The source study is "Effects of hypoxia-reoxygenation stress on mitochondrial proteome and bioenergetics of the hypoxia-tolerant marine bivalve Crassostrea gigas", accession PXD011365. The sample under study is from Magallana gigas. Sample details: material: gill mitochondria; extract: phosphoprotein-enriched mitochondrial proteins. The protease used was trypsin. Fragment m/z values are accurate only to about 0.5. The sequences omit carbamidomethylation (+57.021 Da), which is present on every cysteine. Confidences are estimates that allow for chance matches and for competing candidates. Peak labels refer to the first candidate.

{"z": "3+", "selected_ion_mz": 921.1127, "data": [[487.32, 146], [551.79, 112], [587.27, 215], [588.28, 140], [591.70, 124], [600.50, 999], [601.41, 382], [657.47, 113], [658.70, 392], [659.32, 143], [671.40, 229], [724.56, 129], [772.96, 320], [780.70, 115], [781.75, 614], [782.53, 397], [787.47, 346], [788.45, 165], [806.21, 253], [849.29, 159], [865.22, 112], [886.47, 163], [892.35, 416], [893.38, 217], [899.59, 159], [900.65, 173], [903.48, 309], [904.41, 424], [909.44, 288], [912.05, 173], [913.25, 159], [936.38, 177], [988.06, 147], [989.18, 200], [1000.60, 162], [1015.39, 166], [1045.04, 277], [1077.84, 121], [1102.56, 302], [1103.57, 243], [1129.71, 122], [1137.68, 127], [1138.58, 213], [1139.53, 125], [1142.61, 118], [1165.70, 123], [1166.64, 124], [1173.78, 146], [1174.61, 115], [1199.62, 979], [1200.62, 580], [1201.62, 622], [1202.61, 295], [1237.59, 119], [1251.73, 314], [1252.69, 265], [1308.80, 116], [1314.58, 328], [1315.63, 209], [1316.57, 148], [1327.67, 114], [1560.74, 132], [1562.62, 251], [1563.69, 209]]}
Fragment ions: {"y5+": 487.32, "y8+": 787.47, "y9+": 900.65, "y11+": 1102.56, "y12+": 1199.62, "y12++": 600.50, "y13+": 1314.58, "y15+": 1560.74, "b8+": 892.35, "b11+": 1201.62, "b12++": 658.70, "b13++": 724.56, "b14+": 1562.62, "b14++": 781.75, "b18++": 988.06, "b19++": 1045.04, "b22++": 1173.78, "b24++": 1251.73, "b5-H2O+": 587.27, "b14-H2O++": 772.96, "b10++ or y11++": 551.79, "y8+ isotope": 788.45, "b8+ isotope": 893.38, "y11+ isotope": 1103.57, "y12+ isotope": 1200.62, "b11+ isotope": 1202.61, "y13+ isotope": 1315.63, "b14+ isotope": 1563.69}
Peptide candidates:
- AEFEKGDDPLVDMDPSDINSVAGVLK: secure
Calculated mass: 2760.3164 Da; Matched intensity: 59%; Bond coverage: 12 of 25; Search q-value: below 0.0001; Protein: SLIT-ROBO Rho GTPase-activating protein 1 (CGI_10021472, K1Q0J3); Residues: 576-601; Measured neutral mass: 2760.316 Da; Order not fixed by the main ion series: A1-D8, P9-V11, S16-D17, S20-V21, G23-V24, L25-K26